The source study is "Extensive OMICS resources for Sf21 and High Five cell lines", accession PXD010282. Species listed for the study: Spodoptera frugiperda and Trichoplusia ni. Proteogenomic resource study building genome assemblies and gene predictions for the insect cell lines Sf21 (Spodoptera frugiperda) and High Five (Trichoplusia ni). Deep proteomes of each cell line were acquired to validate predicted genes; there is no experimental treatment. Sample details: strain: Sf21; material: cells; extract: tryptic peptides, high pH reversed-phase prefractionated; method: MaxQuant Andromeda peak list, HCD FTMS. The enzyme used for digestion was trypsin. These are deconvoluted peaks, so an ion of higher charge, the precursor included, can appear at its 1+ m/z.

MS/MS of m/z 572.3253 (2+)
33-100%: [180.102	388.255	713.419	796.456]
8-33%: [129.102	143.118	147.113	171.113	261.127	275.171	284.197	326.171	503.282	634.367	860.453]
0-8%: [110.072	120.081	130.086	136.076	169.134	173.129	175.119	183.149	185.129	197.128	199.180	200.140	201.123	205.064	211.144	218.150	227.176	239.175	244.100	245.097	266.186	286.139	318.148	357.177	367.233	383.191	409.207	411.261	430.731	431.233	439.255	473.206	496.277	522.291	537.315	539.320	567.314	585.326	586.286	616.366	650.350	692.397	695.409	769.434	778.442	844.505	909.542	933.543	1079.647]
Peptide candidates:
1. GLIM(+15.99)PLDLGAK (prob. 0.99)
Modified residues: oxidation on M4
Formula: C51H90N12O15S
Calculated monoisotopic mass: 1142.6369 Da
Precursor mass error: -0.8 ppm
Matched intensity: 77%
Cleavages seen: 9 of 10
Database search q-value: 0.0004
Residues whose order the peaks leave open: G1-L2
Assigned peaks:
147.11,y_1
218.15,y_2
275.17,y_3
388.26,y_4
503.28,y_5
616.37,y_6
713.42,y_7
860.45,y_8
430.73,y_8^2
171.11,b_2
284.20,b_3
431.23,b_4
129.10,y_1-18
130.09,y_1-17
200.14,y_2-18
201.12,y_2-17
695.41,y_7-18
796.46,y_8-64
909.54,y_9-64
266.19,b_3-18
367.23,b_4-64
692.40,b_7-64
933.54,b_10-64
143.12,a_2
183.15,int PL-28
199.18,int LI-28
211.14,int PL
227.18,int LI
245.10,int M(+15.99)P
261.13,int IM(+15.99)
286.14,int DLG
326.17,int PLD
357.18,int DLGA
439.26,int PLDL
473.21,int M(+15.99)PLD
496.28,int PLDLG
567.31,int PLDLGA